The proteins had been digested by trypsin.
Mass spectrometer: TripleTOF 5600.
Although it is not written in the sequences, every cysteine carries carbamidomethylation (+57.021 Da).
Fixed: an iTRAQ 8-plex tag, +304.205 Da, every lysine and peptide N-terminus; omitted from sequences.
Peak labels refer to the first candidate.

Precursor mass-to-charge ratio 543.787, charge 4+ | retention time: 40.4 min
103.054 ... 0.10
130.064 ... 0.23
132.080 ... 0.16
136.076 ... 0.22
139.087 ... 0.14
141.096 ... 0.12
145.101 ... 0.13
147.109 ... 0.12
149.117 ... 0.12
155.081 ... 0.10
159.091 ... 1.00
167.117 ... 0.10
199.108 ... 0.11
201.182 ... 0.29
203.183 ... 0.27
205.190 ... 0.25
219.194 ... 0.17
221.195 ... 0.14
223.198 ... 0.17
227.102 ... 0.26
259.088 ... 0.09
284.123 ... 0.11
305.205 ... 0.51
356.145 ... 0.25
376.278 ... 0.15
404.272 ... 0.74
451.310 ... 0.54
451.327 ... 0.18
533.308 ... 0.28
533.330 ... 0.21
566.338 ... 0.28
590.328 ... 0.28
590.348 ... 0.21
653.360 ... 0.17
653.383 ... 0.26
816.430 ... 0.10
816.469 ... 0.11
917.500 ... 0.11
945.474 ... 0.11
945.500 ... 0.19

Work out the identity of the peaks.
451.310 = y1; 566.338 = y2; 653.383 = y3; 404.272 = b1; 533.330 = b2; 590.348 = b3; 816.430 = b5; 945.474 = b6; 376.278 = a1; 284.123 = int(EGP); 159.091 = imm(W)

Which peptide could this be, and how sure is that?
VEGPEEIQWFSDK
Estimated confidence: confident